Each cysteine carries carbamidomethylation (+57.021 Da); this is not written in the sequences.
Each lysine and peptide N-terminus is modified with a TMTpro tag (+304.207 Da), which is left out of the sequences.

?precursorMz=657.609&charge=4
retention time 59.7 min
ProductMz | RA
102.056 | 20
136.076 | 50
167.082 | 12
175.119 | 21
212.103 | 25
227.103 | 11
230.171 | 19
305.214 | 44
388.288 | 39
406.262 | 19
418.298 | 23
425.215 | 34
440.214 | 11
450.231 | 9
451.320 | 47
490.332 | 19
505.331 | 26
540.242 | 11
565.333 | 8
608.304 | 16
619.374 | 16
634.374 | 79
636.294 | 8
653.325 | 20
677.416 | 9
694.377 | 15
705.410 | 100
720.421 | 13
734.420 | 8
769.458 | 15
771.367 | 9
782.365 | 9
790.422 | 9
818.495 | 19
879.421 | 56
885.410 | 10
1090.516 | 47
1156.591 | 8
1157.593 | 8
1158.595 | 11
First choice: TVEALTEGKPNPEIDSYR
Match probability: 99%
Modifications: only the fixed ones
Molecular formula: C103[13C]14H189N25[15N]4O38
Share of listed intensity explained: 74%
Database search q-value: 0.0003
Fragment annotation: {"immonium E": 102.056, "immonium Y": 136.076, "y1": 175.119, "internal PN": 212.103, "internal PE": 227.103, "whole tag": 305.214, "b1": 406.262, "y3": 425.215, "y7^2+": 440.214, "internal GK": 490.332, "b2": 505.331, "y4": 540.242, "internal EGK": 619.374, "b3": 634.374, "y5-17": 636.294, "y5": 653.325, "a4": 677.416, "b4": 705.410, "internal TEGK": 720.421, "b9^2+": 769.458, "y6": 782.365, "y11^2+": 790.422, "b5": 818.495, "y7": 879.421, "y9": 1090.516}
Probably co-isolated: DMGYNVSMMADSTSR, charge 3, m/z 656.97; its peaks: y4 450.231, b3 608.304, b4 771.367, b5 885.410

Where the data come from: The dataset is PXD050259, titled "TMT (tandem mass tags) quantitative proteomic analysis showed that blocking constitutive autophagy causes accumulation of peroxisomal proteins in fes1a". Organism: Arabidopsis thaliana. Peptides were generated by digestion with trypsin. Precursors were fragmented using HCD; instrument: Q Exactive HF.